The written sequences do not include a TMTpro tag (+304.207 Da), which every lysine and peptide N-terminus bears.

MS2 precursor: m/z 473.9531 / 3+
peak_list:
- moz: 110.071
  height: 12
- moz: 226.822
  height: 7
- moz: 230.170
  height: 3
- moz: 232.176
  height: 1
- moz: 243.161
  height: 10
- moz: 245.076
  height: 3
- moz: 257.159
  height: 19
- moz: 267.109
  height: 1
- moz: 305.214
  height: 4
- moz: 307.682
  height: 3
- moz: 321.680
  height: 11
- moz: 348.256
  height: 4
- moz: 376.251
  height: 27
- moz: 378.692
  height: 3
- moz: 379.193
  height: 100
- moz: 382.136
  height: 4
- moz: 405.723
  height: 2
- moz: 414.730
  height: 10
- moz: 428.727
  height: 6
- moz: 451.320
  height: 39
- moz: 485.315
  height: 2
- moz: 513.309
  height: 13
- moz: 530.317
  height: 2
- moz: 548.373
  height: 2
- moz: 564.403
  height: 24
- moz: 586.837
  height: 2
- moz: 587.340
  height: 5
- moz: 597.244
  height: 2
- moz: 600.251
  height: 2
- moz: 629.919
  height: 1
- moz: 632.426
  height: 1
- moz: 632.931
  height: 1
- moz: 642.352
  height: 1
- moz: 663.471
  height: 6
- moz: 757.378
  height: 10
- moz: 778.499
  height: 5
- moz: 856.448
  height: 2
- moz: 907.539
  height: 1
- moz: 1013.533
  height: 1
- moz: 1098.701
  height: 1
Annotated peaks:
379.193 → b4++
451.320 → y1
376.251 → b1
564.403 → y2
257.159 → b2++
513.309 → b2
110.071 → immonium H
321.680 → b3++
757.378 → b4
663.471 → y3
428.727 → b5++
778.499 → y4
305.214 → intact tag
348.256 → a1
382.136 → internal-HED
245.076 → internal-ED
485.315 → a2
856.448 → b5
907.539 → y5
642.352 → b3
267.109 → internal-HE
Likeliest peptide: AHEDVIK (tentative) or AHEDVLK (tentative)
Mass alone cannot separate the I and L versions.
Neutral mass: 1418.837 Da

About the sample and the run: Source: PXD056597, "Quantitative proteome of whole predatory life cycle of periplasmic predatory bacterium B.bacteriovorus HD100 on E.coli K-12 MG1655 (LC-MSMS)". Sample organism: Bdellovibrio bacteriovorus HD100. Sample details: strain: HD100 and K-12 MG1655; material: cell pellet; genotype: wild type; medium: Ca/HEPES buffer. The protease used was trypsin. The spectra were recorded on Orbitrap Fusion Lumos.